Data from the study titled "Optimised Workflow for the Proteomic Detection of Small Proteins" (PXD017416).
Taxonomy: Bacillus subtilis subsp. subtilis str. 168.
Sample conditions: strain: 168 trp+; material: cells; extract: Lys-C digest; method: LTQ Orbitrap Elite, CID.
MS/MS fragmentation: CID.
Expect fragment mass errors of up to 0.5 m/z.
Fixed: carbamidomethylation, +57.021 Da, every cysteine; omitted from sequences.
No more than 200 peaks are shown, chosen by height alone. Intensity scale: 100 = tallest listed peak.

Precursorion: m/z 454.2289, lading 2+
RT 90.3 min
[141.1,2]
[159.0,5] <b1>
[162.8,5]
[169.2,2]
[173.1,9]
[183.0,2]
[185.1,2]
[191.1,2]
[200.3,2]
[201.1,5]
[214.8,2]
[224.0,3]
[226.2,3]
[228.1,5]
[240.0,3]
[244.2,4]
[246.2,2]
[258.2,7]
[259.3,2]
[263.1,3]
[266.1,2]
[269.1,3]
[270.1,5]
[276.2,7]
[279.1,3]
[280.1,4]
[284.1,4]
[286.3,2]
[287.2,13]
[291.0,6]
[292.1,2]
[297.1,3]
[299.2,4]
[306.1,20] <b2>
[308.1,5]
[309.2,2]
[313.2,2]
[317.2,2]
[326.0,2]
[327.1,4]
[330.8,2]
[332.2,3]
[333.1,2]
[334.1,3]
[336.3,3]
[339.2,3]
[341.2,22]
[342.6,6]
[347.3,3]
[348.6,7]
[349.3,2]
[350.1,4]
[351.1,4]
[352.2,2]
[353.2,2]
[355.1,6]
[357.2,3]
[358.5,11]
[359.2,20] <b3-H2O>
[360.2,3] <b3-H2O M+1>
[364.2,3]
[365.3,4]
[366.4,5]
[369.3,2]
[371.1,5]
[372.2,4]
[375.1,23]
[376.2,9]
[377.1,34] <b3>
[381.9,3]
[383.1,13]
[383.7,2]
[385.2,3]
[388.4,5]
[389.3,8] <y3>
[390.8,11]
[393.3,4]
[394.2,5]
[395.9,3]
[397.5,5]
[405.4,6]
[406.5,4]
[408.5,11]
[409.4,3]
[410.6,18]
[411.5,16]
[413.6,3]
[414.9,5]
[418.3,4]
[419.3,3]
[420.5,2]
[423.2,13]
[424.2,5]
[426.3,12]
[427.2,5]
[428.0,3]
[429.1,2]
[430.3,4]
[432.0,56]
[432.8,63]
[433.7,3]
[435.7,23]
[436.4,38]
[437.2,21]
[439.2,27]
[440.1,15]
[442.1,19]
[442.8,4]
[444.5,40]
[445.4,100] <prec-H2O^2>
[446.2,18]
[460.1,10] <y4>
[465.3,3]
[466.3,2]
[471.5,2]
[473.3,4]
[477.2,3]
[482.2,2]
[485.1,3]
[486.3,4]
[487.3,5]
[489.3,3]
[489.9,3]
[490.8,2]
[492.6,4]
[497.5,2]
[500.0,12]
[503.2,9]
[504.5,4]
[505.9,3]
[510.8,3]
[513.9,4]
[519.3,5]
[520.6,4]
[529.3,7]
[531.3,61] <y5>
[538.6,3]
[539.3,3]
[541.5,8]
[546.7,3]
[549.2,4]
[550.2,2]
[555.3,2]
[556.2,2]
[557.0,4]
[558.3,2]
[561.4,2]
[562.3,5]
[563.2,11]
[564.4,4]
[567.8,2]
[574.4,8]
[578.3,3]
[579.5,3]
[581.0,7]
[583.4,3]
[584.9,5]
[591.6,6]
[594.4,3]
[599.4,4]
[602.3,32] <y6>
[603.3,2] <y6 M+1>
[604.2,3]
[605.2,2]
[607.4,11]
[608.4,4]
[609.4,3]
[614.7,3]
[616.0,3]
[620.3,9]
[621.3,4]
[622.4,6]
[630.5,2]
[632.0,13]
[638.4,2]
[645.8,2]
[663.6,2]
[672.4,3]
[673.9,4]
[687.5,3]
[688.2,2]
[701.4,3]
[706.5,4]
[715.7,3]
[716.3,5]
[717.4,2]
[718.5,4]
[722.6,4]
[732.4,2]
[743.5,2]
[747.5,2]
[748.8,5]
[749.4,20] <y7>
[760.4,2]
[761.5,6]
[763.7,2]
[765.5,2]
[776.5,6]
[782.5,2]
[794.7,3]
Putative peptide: [+43.0058]-DFAAALEK
Certainty: probable
Other candidates: none
Molecular formula: C40H62N10O14 | Monoisotopic mass: 906.4447 Da | Mass error: -1.6 ppm | Matched intensity: 22% | Bond coverage: 5 of 7 | Species: Bacillus subtilis | Measured neutral mass: 906.443 Da